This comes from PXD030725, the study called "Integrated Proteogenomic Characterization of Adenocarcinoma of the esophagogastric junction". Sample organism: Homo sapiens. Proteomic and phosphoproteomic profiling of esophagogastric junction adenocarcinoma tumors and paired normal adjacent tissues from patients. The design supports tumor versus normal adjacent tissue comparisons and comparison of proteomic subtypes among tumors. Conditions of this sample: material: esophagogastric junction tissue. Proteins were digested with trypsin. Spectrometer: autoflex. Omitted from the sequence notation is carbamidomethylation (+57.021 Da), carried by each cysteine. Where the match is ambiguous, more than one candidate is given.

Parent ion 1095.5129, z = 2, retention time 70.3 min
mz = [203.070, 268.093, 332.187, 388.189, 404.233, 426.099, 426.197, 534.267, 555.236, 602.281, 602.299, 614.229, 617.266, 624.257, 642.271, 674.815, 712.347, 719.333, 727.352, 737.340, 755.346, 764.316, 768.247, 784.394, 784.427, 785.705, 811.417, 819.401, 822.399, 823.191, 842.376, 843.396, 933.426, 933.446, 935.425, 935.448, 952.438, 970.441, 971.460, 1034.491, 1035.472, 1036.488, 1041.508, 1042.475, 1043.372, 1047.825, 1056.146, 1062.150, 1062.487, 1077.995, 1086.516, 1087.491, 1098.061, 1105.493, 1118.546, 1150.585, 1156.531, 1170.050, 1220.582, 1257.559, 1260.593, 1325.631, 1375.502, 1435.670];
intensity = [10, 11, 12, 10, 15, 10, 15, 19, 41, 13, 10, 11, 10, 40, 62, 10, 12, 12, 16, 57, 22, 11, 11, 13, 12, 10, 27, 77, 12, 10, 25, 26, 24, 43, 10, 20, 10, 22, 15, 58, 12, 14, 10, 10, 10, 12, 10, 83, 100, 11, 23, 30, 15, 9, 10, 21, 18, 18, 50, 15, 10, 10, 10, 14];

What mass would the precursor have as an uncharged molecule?
2189.011 Da, the result of (m/z minus 1.00728) times 2.

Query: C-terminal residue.
Lysine (K)

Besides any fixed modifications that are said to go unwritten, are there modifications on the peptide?
Yes (cyclisation to pyroglutamate on the N-terminus).

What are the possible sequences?
(-17.03)-QLNSESLSQWTNPSTMANAK
Estimated probability: 99%
Other candidates: none in contention

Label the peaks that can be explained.
332.19 [y3]; 426.20 [b4]; 534.27 [y5]; 555.24 [b5]; 602.28 [y11-NH3++]; 624.26 [b6-H2O]; 642.27 [b6]; 674.82 [y12++]; 737.34 [b7-H2O]; 755.35 [b7]; 819.40 [y8]; 842.38 [b8]; 933.45 [y9]; 952.44 [b9-H2O]; 970.44 [b9]; 1034.49 [y10]; 1086.52 [precursor-H2O++]; 1156.53 [b10]; 1220.58 [y11]; 1257.56 [b11]; 1435.67 [y13]

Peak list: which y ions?
y3, y5, y8, y9, y10, y11, y12 and y13.

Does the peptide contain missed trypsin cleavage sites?
No missed sites.

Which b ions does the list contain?
b4, b5, b6, b7, b8, b9, b10 and b11.